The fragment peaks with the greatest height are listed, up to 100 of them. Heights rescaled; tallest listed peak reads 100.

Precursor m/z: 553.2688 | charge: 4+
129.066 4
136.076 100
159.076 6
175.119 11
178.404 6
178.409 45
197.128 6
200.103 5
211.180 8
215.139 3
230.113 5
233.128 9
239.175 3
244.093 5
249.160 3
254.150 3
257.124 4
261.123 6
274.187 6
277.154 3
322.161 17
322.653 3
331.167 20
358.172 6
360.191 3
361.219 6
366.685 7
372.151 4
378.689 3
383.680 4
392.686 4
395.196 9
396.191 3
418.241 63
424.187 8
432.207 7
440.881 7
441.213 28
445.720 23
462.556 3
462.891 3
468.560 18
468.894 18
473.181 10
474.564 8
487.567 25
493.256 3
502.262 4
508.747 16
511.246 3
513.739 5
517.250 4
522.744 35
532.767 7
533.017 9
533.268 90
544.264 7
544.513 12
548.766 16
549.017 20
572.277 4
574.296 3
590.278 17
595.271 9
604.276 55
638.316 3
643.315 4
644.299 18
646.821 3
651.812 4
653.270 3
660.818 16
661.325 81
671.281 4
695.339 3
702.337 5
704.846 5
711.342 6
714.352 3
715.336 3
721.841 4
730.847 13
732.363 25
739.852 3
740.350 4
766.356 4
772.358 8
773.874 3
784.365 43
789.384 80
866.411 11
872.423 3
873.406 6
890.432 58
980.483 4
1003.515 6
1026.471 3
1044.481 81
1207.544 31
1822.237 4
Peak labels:
mz,ion
175.119,y1 +R
274.187,y2 +V
361.219,y3 +S
418.241,y4 +G
533.268,y5 +D
661.325,y6 +Q
331.167,y6^2
732.363,y7 +A
366.685,y7^2
789.384,y8 +G
395.196,y8^2
890.432,y9 +T
445.720,y9^2
1003.515,y10 +L
502.262,y10^2
473.181,b4
671.281,b6 +PT
784.365,b7 +L
392.686,b7^2
441.213,b8^2 +P
1044.481,b9 +Y
522.744,b9^2
1207.544,b10 +Y
604.276,b10^2
660.818,b11^2 +L
711.342,b12^2 +T
739.852,b13^2 +G
643.315,y6-18
644.299,y6-17
322.161,y6-18^2
322.653,y6-17^2
714.352,y7-18
715.336,y7-17
358.172,y7-17^2
772.358,y8-17
872.423,y9-18
873.406,y9-17
493.256,y10-18^2
704.846,y13-18^2
653.270,b6-18
766.356,b7-18
383.680,b7-18^2
432.207,b8-18^2
980.483,b9-64
1026.471,b9-18
513.739,b9-18^2
595.271,b10-18^2
651.812,b11-18^2
702.337,b12-18^2
730.847,b13-18^2
548.766,prec-18^4
549.017,prec-17^4
129.066,internal-GA
159.076,internal-TG
197.128,internal-TL-18
200.103,internal-AQ
215.139,internal-TL
230.113,internal-TGA
233.128,internal-PY-28
244.093,internal-QD
249.160,internal-YL-28
257.124,internal-GAQ
261.123,internal-PY
277.154,internal-YL
372.151,internal-GAQD
424.187,internal-PYY
638.316,internal-PYYLT
695.339,internal-PYYLTG
136.076,imm. Y
740.350,b13^2 13C
Assignment: M(ox)TSHPTLPYYLTGAQDGSVR
Posterior probability: 0.99
Matched intensity: 82%
Bond coverage: 15 of 19
Observed mass: 2209.046 Da
Order not shown by the fragments: M1-H4, P5-T6

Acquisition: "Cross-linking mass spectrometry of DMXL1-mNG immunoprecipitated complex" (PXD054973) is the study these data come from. Source species: Homo sapiens. Sample details: strain: U2OS; material: cells; genotype: DMXL1-mNeonGreen tagged; extract: anti-mNeonGreen immunoprecipitate, DSSO cross-linked peptides. Digestion of the proteins employed trypsin. Instrument: Orbitrap Fusion Lumos, HCD.